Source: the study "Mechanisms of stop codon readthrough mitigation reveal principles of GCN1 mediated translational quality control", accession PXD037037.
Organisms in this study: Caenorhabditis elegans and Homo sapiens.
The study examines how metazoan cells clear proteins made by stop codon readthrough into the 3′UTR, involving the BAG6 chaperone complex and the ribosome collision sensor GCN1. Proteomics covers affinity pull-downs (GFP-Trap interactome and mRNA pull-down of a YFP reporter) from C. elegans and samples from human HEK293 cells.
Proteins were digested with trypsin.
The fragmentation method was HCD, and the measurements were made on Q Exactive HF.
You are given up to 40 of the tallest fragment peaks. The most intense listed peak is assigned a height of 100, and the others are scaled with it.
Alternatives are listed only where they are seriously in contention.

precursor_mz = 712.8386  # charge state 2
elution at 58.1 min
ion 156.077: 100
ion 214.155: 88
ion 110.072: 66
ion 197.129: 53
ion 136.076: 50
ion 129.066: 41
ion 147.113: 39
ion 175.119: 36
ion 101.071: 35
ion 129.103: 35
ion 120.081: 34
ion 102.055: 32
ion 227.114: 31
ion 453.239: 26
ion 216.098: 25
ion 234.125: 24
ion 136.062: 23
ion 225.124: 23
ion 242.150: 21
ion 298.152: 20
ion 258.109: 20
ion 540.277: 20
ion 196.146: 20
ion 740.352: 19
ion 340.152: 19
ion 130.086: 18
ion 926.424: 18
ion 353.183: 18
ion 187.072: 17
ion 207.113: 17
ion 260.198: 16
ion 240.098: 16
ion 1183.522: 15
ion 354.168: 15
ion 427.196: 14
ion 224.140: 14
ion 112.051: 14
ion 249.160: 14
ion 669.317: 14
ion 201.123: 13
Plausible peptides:
1. QIEQGEAELEAAH (0.99)
Elemental formula: C59H93N17O24 | Explained intensity: 54% | Protein's organism: Caenorhabditis elegans | Termini: one end was not made by the enzyme | Residues the ladder does not order: Q1-I2, E3-Q4, G5-E6
Explained peaks: 156.077 -> y1; 214.155 -> a2; 110.072 -> immonium H; 101.071 -> a1; 102.055 -> immonium E; 227.114 -> y2; 225.124 -> b2-NH3; 242.150 -> b2; 298.152 -> y3; 258.109 -> int. EQ; 540.277 -> y5; 740.352 -> y7; 926.424 -> y9; 353.183 -> b3-H2O; 187.072 -> int. GE; 240.098 -> int. EQ-H2O; 1183.522 -> y11; 354.168 -> b3-NH3; 427.196 -> y4; 224.140 -> b2-H2O; 669.317 -> y6